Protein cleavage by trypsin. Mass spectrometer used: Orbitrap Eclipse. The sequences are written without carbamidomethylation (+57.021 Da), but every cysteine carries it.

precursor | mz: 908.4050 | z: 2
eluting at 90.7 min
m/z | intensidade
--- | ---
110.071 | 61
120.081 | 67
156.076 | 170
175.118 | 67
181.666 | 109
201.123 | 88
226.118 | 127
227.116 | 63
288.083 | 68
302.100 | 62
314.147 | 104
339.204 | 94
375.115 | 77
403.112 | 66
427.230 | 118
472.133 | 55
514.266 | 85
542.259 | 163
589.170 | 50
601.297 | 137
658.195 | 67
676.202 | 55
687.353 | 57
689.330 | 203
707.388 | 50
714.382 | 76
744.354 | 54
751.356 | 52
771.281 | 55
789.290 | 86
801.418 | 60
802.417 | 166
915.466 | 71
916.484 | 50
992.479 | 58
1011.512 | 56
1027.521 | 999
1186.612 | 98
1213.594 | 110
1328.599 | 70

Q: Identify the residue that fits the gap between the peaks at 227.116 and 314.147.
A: The peaks are 87.031 apart, matching serine (S) with residue mass 87.032.

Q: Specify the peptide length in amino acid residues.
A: Length: 17 residues.

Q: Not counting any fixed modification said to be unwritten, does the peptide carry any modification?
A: No, none.

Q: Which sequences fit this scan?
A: {"LSDGDDGEPQLFDLSAH": "99%"}

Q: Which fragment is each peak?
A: immonium H = 110.071; immonium F = 120.081; y1 = 156.076; b2 = 201.123; internal PQ = 226.118; y2 = 227.116; internal DGD = 288.083; internal DGE = 302.100; y3 = 314.147; internal PQL = 339.204; internal SDGD = 375.115; internal DGDD = 403.112; y4 = 427.230; y9^2 = 514.266; y5 = 542.259; internal PQLFD = 601.297; y6 = 689.330; internal PQLFDL = 714.382; b8-H2O = 771.281; b8 = 789.290; y7 = 802.417; y9 = 1027.521; y11 = 1213.594; y12 = 1328.599

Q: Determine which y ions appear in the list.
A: y1, y2, y3, y4, y5, y6, y7, y9, y11 and y12.